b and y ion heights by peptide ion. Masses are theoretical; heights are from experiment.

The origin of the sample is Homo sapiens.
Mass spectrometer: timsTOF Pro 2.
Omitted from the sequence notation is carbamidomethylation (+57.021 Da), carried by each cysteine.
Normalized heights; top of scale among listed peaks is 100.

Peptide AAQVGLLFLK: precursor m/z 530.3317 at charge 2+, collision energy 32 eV
370.208	42	b4
407.265	53	y3
427.230	33	b5
520.349	46	y4
540.314	58	b6
633.433	28	y5
690.455	100	y6
789.523	100	y7
800.466	40	b8
917.582	40	y8

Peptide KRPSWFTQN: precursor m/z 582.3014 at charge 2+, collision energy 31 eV
362.167	66	y3
655.367	61	b5
802.436	100	b6
879.400	71	y7
903.484	43	b7
1031.542	26	b8

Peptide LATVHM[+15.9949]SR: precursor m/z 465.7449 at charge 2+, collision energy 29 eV
286.176	94	b3
409.186	100	y3
522.303	34	b5
546.245	67	y4
645.314	24	y5
746.361	21	y6
817.398	50	y7

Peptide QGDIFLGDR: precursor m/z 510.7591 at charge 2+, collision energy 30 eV
301.114	10	b3
347.167	34	y3
460.251	49	y4
607.320	100	y5
720.404	26	y6
835.431	29	y7
892.452	26	y8

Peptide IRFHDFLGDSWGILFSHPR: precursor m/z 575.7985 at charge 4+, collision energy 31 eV
272.172	46	y2
335.177	100	b5^2+
378.711	56	y6^2+
408.711	53	b6^2+
496.263	96	y4
554.320	23	b4
594.793	76	b10^2+
600.320	48	y10^2+
643.331	55	y5
669.347	53	b5
686.344	42	y12^2+
716.344	52	b12^2+
756.415	67	y6
816.415	45	b6
816.420	62	y14^2+
869.499	29	y7
926.521	25	y8
1188.580	24	b10

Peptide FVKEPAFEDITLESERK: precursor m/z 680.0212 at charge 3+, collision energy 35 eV
375.239	86	b3
432.257	57	y3
504.282	18	b4
519.289	94	y4
610.312	14	y10^2+
639.324	77	b11^2+
648.331	40	y5
672.372	45	b6
683.846	57	y11^2+
695.866	13	b12^2+
761.415	45	y6
767.891	100	y13^2+
819.440	27	b7
832.412	77	y14^2+
862.463	59	y7
896.460	78	y15^2+
975.547	51	y8
1063.510	77	b9
1090.574	46	y9
1219.616	46	y10
1277.641	73	b11
1366.685	53	y11
1534.775	36	y13

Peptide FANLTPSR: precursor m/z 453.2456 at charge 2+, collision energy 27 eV
333.156	53	b3
359.204	16	y3
446.240	99	b4
460.251	65	y4
573.336	36	y5
687.378	100	y6
758.416	66	y7